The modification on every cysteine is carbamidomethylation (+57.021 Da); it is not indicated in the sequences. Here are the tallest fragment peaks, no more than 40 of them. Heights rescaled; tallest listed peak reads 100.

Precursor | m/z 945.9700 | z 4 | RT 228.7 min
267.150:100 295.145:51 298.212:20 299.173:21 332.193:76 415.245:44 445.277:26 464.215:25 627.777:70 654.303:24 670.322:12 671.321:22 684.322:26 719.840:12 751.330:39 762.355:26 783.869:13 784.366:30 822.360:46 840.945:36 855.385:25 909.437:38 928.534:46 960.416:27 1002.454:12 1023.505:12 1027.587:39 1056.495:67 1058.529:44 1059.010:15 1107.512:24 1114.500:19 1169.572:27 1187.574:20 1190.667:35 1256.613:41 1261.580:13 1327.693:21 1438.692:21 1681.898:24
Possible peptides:
1. FFSDKETFHDIAQVASEFPGAQHYVGGNAALIGQK picked at isotope +1 (very likely, 90%)
Modified residues: none; Chemical formula: C172H251N45O52; Monoisotopic mass: 3778.8380 Da; Bond coverage: 14 of 34; Protein: ADP-dependent glucokinase (ADPGK, Q9BRR6); Residues: 132-166; Protein's organism: Homo sapiens; Observed mass: 3779.851 Da (M+1 peak); Order taken from the database: S3-T7, H9-D10, V14-F18, P19-Q22, G26-L31, G33-K35
Fragment annotation: a2 at 267.150, b2 at 295.145, int. ALI at 298.212, int. AQV at 299.173, y3 at 332.193, y4 at 445.277, b10^2 at 627.777, int. PGAQHY at 654.303, b11^2 at 684.322, b12^2 at 719.840, b13^2 at 783.869, b13^2 13C at 784.366, y17^2 at 840.945, b7 at 855.385, y10 at 928.534, b8 at 1002.454, y11 at 1027.587, y12 at 1190.667, y13 at 1327.693, b12 at 1438.692

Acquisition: The sample was obtained from Homo sapiens. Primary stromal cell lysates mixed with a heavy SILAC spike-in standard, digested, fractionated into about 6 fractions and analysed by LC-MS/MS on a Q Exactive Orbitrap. The digestion used trypsin. Fragmentation by HCD.